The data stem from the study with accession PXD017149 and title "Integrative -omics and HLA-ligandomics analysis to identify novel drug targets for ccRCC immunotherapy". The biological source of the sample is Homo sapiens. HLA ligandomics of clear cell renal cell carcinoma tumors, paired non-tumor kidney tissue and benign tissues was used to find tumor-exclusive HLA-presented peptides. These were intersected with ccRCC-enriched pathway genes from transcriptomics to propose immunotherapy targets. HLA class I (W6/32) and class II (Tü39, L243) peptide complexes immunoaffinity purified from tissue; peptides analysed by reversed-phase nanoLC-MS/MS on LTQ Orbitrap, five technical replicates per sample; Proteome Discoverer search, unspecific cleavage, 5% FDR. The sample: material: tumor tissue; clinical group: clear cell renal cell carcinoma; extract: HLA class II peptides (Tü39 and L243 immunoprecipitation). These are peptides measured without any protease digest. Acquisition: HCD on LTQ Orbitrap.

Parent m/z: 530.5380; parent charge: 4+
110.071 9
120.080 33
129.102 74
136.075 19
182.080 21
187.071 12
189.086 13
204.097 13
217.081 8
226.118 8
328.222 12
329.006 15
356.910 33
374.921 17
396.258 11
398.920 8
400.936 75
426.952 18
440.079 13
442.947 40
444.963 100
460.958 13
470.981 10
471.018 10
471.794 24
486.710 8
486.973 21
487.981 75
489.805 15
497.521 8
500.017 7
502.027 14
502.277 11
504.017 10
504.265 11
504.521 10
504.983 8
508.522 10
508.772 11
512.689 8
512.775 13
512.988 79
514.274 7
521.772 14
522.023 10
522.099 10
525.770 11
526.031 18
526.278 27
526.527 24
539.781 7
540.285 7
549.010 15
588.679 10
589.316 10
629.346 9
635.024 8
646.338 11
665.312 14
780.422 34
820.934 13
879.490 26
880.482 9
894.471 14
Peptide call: DTNKKQINVARLDGSFKNA
P(correct): 0.90
Close rivals: -
Modified residues: none
Molecular formula: C90H151N29O30
Theoretical neutral mass: 2118.1182 Da
Precursor mass error: +2.2 ppm
Share of listed intensity explained: 20%
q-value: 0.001
Precursor neutral mass: 2118.123 Da
Fragment annotation:
  120.080 imm(F)
  187.071 y2-NH3
  189.086 a2
  204.097 y2
  217.081 b2
  504.265 y9(2+)
  512.775 b9-NH3(2+)
  526.031 p-H2O(4+)
  526.278 p-NH3(4+)
  526.527 p-NH3(4+) iso1
  539.781 y10(2+)
  540.285 y10(2+) iso1
  589.316 y11(2+)
  635.024 y17(3+)
  646.338 y12(2+)
  820.934 b15(2+)
  894.471 b16(2+)